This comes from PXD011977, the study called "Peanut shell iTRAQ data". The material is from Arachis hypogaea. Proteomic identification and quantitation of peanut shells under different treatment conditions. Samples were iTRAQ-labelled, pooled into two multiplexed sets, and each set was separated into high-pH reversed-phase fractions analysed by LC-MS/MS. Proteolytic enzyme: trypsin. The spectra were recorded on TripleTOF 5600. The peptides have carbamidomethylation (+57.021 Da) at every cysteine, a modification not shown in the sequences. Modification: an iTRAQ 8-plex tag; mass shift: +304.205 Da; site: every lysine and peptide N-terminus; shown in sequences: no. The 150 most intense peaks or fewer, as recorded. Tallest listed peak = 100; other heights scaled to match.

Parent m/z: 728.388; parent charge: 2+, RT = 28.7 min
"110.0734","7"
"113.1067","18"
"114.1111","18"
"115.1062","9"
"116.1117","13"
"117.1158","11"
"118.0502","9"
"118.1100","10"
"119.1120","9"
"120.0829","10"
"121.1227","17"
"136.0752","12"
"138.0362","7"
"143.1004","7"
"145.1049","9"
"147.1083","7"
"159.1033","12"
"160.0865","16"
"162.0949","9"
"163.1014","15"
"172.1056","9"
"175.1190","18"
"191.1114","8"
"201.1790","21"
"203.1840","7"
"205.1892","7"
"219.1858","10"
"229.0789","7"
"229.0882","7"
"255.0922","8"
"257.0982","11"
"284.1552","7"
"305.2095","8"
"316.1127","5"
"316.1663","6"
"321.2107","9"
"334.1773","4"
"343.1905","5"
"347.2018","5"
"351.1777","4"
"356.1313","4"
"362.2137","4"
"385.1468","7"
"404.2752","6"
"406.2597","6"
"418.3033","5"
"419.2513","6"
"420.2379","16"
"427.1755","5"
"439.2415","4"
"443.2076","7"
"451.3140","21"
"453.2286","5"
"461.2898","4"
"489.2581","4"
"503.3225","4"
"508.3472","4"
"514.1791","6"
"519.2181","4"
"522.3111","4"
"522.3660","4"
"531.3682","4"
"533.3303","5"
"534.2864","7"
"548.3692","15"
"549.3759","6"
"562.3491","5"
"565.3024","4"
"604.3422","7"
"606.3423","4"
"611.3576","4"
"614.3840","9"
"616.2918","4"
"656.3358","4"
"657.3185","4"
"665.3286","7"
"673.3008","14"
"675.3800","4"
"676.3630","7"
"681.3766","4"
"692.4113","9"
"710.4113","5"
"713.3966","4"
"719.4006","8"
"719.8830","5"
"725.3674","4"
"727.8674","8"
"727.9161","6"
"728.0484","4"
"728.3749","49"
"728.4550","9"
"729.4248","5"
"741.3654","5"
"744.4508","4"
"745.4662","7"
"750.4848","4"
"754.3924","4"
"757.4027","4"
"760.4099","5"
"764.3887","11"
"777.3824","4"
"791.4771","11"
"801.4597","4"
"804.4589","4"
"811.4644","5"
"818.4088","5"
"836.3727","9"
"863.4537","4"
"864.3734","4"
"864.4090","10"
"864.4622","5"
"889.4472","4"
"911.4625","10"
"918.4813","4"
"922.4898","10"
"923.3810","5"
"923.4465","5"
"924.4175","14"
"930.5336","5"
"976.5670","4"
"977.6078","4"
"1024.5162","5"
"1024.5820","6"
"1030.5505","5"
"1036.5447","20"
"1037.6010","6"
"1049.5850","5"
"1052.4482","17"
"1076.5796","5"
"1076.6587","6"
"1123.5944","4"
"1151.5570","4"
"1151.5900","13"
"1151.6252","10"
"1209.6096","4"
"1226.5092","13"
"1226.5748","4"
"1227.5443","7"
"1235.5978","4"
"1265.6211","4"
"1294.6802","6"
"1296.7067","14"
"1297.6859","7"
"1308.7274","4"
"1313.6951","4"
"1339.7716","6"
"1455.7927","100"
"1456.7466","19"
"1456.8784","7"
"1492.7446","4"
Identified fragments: 175.1190 (y1) | 692.4113 (y6) | 791.4771 (y7) | 1036.5447 (y9) | 420.2379 (b1) | 534.2864 (b2) | 665.3286 (b3) | 764.3887 (b4) | 911.4625 (b5) | 1123.5944 (b7) | 316.1663 (y3-NH3) | 675.3800 (y6-NH3) | 719.4006 (parent-H2O++) | 719.8830 (parent-NH3++) | 1455.7927 (parent) | 113.1067 (tag reporter) | 114.1111 (tag reporter) | 115.1062 (tag reporter) | 116.1117 (tag reporter) | 117.1158 (tag reporter) | 118.1100 (tag reporter) | 119.1120 (tag reporter) | 121.1227 (tag reporter)
Proposed sequence: DNMVFLVSAR
Estimated probability: 90%
Could also be: none
Modified residues: only the fixed ones | Elemental formula: C57[13C]7H106N17[15N]O18S | Calculated mass: 1454.7858 Da | Neutral mass: 1454.761 Da | Residues whose order the peaks leave open: L6-V7, S8-A9